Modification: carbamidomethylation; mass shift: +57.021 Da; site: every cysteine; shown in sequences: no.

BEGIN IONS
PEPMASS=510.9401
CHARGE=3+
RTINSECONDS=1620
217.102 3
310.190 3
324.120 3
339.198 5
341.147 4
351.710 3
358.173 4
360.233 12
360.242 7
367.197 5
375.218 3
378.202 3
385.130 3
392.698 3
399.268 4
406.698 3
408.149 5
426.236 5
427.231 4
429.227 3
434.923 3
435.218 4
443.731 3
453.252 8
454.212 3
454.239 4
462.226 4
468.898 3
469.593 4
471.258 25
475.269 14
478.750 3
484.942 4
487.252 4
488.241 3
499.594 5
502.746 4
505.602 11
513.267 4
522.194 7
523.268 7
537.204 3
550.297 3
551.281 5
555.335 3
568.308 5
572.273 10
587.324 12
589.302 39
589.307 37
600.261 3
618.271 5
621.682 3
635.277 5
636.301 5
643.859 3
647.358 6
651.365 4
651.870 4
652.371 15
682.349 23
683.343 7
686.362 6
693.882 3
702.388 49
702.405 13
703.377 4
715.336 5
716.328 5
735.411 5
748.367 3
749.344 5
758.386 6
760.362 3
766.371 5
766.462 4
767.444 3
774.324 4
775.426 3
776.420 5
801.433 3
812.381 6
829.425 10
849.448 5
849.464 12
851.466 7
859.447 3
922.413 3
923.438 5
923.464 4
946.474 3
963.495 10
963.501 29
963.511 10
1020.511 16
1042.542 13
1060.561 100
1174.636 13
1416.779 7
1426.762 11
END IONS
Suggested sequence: NDKLPNFLNDKGR - very high
Precursor mass error: +2.2 ppm; Matched intensity: 50%; Bond coverage: 10 of 12; Source protein: CHAP domain-containing protein (D1632_15870, A0A3M7L8V7); Residues: 48-60; Taxon: Chryseobacterium nematophagum; Residues whose order the peaks leave open: K11-R13
Fragment matches:
341.147  b3-NH3
358.173  b3
360.233  y3
406.698  b7-NH3²⁺
453.252  b4-H2O
454.239  b4-NH3
471.258  b4
475.269  y4
550.297  b5-H2O
551.281  b5-NH3
568.308  b5
572.273  y5-NH3
587.324  y10²⁺
589.307  y5
651.365  y11²⁺
651.870  y11²⁺ 13C
682.349  b6
702.388  y6
801.433  a7
812.381  b7-NH3
829.425  b7
849.464  y7
946.474  y8-NH3
963.501  y8
1042.542  y9-H2O
1060.561  y9
1416.779  y12

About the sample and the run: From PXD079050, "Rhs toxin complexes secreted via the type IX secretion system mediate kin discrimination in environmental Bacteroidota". Sampled organism(s): Chryseobacterium nematophagum. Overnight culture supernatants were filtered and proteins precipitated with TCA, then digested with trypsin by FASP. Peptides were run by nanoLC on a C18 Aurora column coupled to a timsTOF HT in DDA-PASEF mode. The sample: material: culture supernatant (secreted proteins); genotype: wild type; time: overnight culture; extract: TCA precipitation. Proteins were digested with trypsin. The data come from timsTOF HT.